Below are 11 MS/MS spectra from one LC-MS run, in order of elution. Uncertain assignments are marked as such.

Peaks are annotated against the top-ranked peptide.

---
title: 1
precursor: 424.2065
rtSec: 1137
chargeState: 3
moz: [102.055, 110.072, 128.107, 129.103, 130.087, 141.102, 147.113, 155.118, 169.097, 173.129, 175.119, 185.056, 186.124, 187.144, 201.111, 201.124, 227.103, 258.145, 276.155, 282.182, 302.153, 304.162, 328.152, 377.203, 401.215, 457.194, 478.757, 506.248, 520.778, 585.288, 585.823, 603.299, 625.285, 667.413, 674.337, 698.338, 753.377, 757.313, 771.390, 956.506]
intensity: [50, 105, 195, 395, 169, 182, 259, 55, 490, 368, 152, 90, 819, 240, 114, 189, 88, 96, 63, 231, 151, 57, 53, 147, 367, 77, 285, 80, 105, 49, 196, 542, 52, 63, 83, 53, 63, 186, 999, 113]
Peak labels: y1 at 175.119, y2 at 304.162, y3 at 401.215, y3++ at 201.111, y9++ at 520.778, b7 at 757.313, immonium E at 102.055
Putative peptide: DS[Formyl]ERPSGIPER (0.20); alternatively [Formyl]-DSERPSGIPER (0.10); alternatively DSERPS[Formyl]GIPER (0.10)
Observed mass: 1269.598 Da

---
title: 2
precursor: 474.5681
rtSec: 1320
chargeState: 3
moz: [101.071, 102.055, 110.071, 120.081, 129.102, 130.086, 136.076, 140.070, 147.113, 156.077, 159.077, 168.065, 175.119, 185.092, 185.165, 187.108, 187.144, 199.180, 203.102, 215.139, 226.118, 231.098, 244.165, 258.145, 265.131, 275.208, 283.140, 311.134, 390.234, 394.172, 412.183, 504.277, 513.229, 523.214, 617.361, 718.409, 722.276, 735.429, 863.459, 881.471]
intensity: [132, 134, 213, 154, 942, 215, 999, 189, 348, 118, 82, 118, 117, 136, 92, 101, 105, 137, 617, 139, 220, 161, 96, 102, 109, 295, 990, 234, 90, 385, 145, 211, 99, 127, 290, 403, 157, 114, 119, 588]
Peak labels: y1 at 147.113, y2 at 275.208, y3 at 390.234, y4 at 504.277, y5 at 617.361, y6 at 718.409, y7 at 881.471, b2 at 231.098, y1-H2O at 129.102, y1-NH3 at 130.086, y3-NH3++ at 187.108, y7-H2O at 863.459, b6-H2O at 523.214, a2 at 203.102, int(TL-CO) at 187.144, int(TL) at 215.139, int(GD[Dehydrated]GV) at 311.134, immonium E at 102.055, immonium Y at 136.076
Putative peptide: TEGD[Dehydrated]GVYTLNDKK (0.80)
Observed mass: 1420.682 Da

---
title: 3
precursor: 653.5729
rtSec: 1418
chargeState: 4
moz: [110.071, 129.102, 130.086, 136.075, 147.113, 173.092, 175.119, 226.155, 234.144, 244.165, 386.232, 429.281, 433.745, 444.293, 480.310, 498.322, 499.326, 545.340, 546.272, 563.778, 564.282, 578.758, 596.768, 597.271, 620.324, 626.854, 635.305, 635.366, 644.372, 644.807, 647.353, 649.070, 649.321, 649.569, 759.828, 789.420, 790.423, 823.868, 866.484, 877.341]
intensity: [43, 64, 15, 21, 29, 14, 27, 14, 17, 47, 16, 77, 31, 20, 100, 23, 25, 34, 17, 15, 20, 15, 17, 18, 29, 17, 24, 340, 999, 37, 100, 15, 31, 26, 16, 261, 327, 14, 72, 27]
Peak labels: y1 at 175.119, y4 at 444.293, y5 at 545.340, y8 at 866.484, y8++ at 433.745, y14+++ at 546.272, b2 at 226.155, b13++ at 823.868, precursor-H2O++++ at 649.070, precursor-NH3++++ at 649.321, immonium H at 110.071, immonium Y at 136.075, precursor-NH3++++ isotope at 649.569
Putative peptide: KPVDEYKDC[Cysteinyl]HLAQVPSHTVVAR (0.35)
Observed mass: 2610.262 Da

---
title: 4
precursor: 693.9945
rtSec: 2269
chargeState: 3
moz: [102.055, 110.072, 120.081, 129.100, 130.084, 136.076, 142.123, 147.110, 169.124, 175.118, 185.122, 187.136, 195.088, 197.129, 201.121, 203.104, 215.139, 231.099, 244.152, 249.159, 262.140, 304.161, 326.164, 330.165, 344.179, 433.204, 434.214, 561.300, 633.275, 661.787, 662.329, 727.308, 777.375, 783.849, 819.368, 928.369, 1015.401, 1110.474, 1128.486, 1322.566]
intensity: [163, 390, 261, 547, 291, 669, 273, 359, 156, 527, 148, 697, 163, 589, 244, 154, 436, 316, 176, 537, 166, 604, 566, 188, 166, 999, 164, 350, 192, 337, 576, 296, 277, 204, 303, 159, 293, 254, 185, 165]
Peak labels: y1 at 175.118, y2 at 304.161, y3 at 433.204, y4 at 561.300, y6 at 777.375, y7 at 928.369, y8 at 1015.401, y9 at 1128.486, y10++ at 633.275, y11 at 1322.566, y11++ at 661.787, y12++ at 727.308, y13++ at 783.849, y14++ at 819.368, b2 at 215.139, b3 at 344.179, y9-H2O at 1110.474, b2-H2O at 197.129, int(GH) at 195.088, int(TE-CO) at 203.104, int(TE) at 231.099, int(TEV) at 330.165, immonium E at 102.055, immonium H at 110.072
Putative peptide: ITEVALMGHLSC[Trioxidation]DTKEER (0.90)
Mods: trioxidation on C12 | Bonds covered: 15 of 17 | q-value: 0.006 | Observed mass: 2078.962 Da

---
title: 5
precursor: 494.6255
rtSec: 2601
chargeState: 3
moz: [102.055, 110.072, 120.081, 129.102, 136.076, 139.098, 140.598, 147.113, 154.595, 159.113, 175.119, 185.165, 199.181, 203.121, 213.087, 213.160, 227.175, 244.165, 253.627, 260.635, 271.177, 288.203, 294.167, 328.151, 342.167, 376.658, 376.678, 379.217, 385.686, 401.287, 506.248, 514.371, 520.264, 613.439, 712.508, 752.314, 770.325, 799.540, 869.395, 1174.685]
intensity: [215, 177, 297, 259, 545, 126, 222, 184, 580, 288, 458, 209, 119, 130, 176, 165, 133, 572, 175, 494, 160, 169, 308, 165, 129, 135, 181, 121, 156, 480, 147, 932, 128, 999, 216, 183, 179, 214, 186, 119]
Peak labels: y1 at 175.119, y2 at 288.203, y3 at 401.287, y4 at 514.371, y5 at 613.439, y6 at 712.508, y7 at 799.540, y10 at 1174.685, b2++ at 154.595, b3++ at 203.121, b4 at 520.264, b4++ at 260.635, b5++ at 342.167, b6++ at 385.686, y2-NH3 at 271.177, b6-H2O++ at 376.678, int(VL-CO) at 185.165, int(LL-CO) at 199.181, int(PD) at 213.087, int(VL) at 213.160, int(LL) at 227.175, immonium H at 110.072, immonium Y at 136.076
Putative peptide: R[Methyl]HPDYSVVLLLR (0.70); alternatively RHPD[Methyl]YSVVLLLR (0.20)
Observed mass: 1480.855 Da

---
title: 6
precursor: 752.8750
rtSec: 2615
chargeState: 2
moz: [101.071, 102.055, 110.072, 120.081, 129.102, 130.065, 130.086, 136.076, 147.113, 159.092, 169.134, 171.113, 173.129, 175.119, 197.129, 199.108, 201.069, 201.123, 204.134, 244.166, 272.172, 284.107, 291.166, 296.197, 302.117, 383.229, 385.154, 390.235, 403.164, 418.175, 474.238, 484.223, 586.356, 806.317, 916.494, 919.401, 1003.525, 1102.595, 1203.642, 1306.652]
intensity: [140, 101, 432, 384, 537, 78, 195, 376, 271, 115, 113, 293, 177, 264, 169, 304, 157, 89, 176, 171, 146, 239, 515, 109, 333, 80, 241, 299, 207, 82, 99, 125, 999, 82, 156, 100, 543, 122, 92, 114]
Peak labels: y1 at 147.113, y2 at 204.134, y3 at 291.166, y4 at 390.235, y6 at 586.356, y9 at 916.494, y10 at 1003.525, y11 at 1102.595, y12 at 1203.642, y13 at 1306.652, b2 at 199.108, b3 at 302.117, b4 at 403.164, b8 at 806.317, b9 at 919.401, y1-H2O at 129.102, y1-NH3 at 130.086, b3-H2O at 284.107, b4-H2O at 385.154, b5-H2O at 484.223, a2 at 171.113, int(PV-CO) at 169.134, int(TV-CO) at 173.129, int(PV) at 197.129, int(PC) at 201.069, int(TV) at 201.123, int(PVV) at 296.197, int(PVVS) at 383.229, int(SCNI) at 418.175
Putative peptide: TPCTVSCNIPVVSGK (0.90)
Mods: none | Bonds covered: 11 of 14 | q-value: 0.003 | Observed mass: 1503.735 Da

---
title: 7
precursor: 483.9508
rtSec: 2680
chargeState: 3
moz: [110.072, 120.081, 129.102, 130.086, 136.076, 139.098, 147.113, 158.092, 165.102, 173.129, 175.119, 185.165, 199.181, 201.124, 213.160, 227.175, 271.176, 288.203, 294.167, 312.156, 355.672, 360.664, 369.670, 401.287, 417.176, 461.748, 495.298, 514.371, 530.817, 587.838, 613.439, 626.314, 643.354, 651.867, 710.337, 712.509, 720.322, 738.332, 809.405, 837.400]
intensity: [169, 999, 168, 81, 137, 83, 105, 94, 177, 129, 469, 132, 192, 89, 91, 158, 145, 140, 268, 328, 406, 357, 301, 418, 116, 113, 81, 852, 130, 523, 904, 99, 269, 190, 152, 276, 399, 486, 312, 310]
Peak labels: y1 at 175.119, y2 at 288.203, y3 at 401.287, y4 at 514.371, y5 at 613.439, y6 at 712.509, b2 at 294.167, b6 at 738.332, b6++ at 369.670, b7 at 837.400, y1-NH3 at 158.092, y2-NH3 at 271.176, b6-H2O at 720.322, b6-H2O++ at 360.664, a6 at 710.337, a7 at 809.405, int(VL-CO) at 185.165, int(LL-CO) at 199.181, int(VL) at 213.160, int(LL) at 227.175, immonium H at 110.072, immonium Y at 136.076
Putative peptide: RHPD[Dehydrated]YSVVLLLR (0.55); alternatively RHPDYS[Dehydrated]VVLLLR (0.30)
Observed mass: 1448.831 Da

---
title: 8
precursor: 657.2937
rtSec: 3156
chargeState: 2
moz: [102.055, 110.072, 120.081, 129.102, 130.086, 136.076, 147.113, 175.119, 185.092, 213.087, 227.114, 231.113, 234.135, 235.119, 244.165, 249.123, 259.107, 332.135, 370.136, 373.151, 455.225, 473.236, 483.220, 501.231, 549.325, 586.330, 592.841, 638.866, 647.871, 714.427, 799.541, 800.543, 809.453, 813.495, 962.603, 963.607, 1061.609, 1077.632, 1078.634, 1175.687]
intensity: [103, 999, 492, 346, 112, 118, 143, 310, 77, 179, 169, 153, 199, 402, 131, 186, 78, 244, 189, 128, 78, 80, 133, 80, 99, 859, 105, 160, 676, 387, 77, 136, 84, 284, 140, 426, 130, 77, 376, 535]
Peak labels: y2 at 227.114, b2-H2O at 259.107, b3-H2O at 373.151, a1 at 102.055, a2 at 249.123, immonium H at 110.072, immonium F at 120.081
Putative peptide: EFNAETFTFHA (0.50)
Observed mass: 1312.573 Da

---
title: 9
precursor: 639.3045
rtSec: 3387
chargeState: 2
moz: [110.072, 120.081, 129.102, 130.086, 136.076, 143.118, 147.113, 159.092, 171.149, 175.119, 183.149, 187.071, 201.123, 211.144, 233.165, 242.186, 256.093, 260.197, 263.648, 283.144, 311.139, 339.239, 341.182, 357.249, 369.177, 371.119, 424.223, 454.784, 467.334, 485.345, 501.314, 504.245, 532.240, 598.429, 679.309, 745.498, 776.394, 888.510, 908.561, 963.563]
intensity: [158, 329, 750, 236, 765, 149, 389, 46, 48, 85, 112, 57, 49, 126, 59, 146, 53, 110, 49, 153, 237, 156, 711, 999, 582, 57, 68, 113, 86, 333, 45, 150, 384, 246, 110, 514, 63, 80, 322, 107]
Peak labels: y1 at 147.113, y2 at 260.197, y6 at 776.394, b2 at 187.071, y1-H2O at 129.102, y1-NH3 at 130.086, y2-H2O at 242.186, b3-H2O at 256.093, b4-H2O at 371.119, immonium W at 159.092
Putative peptide: [Formyl]-SASDLTWDNLK (0.35)
Observed mass: 1276.594 Da

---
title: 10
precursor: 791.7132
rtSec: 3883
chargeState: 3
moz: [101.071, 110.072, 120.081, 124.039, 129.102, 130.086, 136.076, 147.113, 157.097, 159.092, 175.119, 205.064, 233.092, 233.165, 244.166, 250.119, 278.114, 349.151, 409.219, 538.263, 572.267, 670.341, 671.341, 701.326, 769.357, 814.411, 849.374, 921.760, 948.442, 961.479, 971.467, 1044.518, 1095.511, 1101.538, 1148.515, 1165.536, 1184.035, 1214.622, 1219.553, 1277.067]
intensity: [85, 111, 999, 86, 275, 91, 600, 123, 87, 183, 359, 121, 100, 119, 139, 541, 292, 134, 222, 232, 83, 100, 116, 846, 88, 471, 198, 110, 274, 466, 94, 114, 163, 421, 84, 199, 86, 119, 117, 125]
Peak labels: y1 at 175.119, y3 at 409.219, y4 at 538.263, y5 at 701.326, y6 at 814.411, y7 at 961.479, y9 at 1165.536, b2 at 278.114, b3 at 349.151, b7 at 849.374, b8 at 948.442, b9 at 1095.511, y8-CH4SO at 1044.518, y9-CH4SO at 1101.538, y9-NH3 at 1148.515, y10-CH4SO at 1214.622, a2 at 250.119, int(GM[Oxidation]) at 205.064, immonium F at 120.081, immonium Y at 136.076
Putative peptide: NYAEAK[Carbamidomethyl]DVFLGM[Oxidation]FLYEYAR (0.60); alternatively NYAE[Carbamidomethyl]AKDVFLGM[Oxidation]FLYEYAR (0.05); alternatively NYAEAKD[Carbamidomethyl]VFLGM[Oxidation]FLYEYAR (0.05)
Observed mass: 2372.118 Da

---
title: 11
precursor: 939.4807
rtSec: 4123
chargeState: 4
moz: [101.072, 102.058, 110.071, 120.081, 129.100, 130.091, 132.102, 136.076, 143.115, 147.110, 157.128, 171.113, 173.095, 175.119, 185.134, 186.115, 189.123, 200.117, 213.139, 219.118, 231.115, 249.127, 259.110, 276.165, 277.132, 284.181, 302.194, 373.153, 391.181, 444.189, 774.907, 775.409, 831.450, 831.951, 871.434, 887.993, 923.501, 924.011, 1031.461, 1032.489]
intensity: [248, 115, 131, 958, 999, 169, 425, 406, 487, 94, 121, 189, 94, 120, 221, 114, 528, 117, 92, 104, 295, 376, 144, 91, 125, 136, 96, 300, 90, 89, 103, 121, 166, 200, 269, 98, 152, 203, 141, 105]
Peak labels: y7 at 871.434, y8 at 1031.461, b13++ at 774.907, b14++ at 831.450, b15++ at 887.993, b16++ at 923.501, immonium Q at 101.072, immonium H at 110.071, immonium F at 120.081, immonium Y at 136.076, b13++ isotope at 775.409, b14++ isotope at 831.951
Putative peptide: FKDLGEENFK[Carbamidomethyl]ALVLIAFAQYLQQC[Carbamidomethyl]PFEDHVK (0.20); alternatively FK[Carbamidomethyl]DLGEENFKALVLIAFAQYLQQC[Carbamidomethyl]PFEDHVK (0.10)
Observed mass: 3753.894 Da

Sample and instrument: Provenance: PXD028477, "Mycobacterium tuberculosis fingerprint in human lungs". Species in the dataset: Homo sapiens and Mycobacterium tuberculosis H37Rv. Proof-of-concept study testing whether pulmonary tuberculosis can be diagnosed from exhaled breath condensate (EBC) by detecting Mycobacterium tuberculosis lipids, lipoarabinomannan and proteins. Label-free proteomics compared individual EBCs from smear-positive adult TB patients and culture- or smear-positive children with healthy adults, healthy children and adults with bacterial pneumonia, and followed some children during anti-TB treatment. Conditions of this sample: material: exhaled breath condensate; extract: total protein, trypsin digest. Proteins were subjected to digestion with trypsin. Spectra from Q Exactive HF-X.